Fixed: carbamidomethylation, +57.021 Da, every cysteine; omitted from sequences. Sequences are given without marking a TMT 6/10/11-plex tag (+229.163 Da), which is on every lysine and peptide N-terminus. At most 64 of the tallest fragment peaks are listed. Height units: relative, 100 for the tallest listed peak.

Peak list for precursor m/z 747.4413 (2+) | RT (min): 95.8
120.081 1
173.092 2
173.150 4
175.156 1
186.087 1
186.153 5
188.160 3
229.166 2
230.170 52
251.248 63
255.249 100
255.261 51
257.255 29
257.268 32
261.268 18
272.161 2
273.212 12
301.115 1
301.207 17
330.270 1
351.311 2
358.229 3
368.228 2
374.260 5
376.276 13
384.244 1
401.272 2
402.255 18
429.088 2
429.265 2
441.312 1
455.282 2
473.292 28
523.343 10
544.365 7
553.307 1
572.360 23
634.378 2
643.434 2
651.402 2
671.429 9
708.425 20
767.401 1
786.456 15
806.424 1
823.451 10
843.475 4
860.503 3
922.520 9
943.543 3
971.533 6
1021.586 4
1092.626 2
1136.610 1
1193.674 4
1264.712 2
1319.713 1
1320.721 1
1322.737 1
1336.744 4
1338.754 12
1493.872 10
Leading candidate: ATAVVDGQFK (confidence 0.99)
Chemical formula: C62[13C]8H114N14[15N]2O19
Theoretical neutral mass: 1492.8655 Da
Intensity explained: 46%
Bond coverage: 9 of 9
From protein: Peroxiredoxin-1 (A0A3Q2E1H5)
Residues: 17-26
Protein's organism: Cyprinodon variegatus
Measured neutral mass: 1492.868 Da
Marked peaks: 376.276 y1, 523.343 y2, 651.402 y3, 708.425 y4, 823.451 y5, 922.520 y6, 1021.586 y7, 1092.626 y8, 1193.674 y9, 301.207 b1, 402.255 b2, 473.292 b3, 572.360 b4, 671.429 b5, 786.456 b6, 843.475 b7, 971.533 b8, 634.378 y3-NH3, 806.424 y5-NH3, 384.244 b2-H2O, 455.282 b3-H2O, 273.212 a1, 374.260 a2, 544.365 a4, 643.434 a5, 943.543 a8, 1493.872 parent, 272.161 internal TAV, 301.115 internal DGQ, 120.081 imm F, 230.170 whole tag

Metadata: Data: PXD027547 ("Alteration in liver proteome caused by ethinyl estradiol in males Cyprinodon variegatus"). The sample analysed here came from Cyprinodon variegatus. Enzyme: trypsin. Acquisition was done on LTQ Orbitrap Elite.